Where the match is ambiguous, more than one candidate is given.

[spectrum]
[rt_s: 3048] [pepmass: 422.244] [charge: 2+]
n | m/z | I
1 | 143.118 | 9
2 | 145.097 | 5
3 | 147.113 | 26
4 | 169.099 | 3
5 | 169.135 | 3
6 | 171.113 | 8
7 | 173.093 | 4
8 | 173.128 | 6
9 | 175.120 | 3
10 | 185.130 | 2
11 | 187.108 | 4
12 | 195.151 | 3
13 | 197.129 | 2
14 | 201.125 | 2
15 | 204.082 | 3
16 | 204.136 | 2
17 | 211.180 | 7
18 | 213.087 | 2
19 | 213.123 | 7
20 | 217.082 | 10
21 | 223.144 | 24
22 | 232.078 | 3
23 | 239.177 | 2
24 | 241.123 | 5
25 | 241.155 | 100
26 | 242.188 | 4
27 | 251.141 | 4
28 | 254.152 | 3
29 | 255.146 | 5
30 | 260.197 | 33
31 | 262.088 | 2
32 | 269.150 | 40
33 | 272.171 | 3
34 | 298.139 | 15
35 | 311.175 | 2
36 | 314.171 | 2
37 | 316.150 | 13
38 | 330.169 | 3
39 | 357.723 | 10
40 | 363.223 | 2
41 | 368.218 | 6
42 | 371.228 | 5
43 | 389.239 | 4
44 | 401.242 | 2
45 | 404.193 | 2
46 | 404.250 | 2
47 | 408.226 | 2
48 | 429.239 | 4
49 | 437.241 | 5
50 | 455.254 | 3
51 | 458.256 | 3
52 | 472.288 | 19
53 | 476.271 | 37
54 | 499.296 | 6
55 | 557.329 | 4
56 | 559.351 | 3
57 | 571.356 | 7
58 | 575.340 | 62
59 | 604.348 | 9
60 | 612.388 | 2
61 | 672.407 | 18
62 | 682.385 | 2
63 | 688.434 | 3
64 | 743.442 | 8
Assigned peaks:
147.11	y1
169.10	int. VS-18
187.11	int. VS
217.08	int. SE
241.16	a2
242.19	y2-18
251.14	b2-18
260.20	y2
269.15	b2
298.14	int. VSE-18
316.15	int. VSE
368.22	b3
371.23	y3-18
389.24	y3
437.24	b4-18
455.25	b4
458.26	y4-18
476.27	y4
557.33	y5-18
575.34	y5
Candidate: (+26.02)-ELVSELK
Match probability: 90%
Other candidates: none
Calculated mass: 842.4749 Da | Explained intensity: 63% | Backbone bonds with an ion: 5 of 6 | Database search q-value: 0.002 | Order not shown by the fragments: E1-L2

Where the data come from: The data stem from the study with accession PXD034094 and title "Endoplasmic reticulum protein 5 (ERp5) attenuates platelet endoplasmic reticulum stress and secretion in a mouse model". This one is from Mus musculus. Sample details: genotype: wild type; material: platelet releasate; treatment: thrombin 0.5 U/ml; time: 5 min; sex: male. The peptides come from proteins digested with trypsin. Acquired on Q Exactive HF with HCD.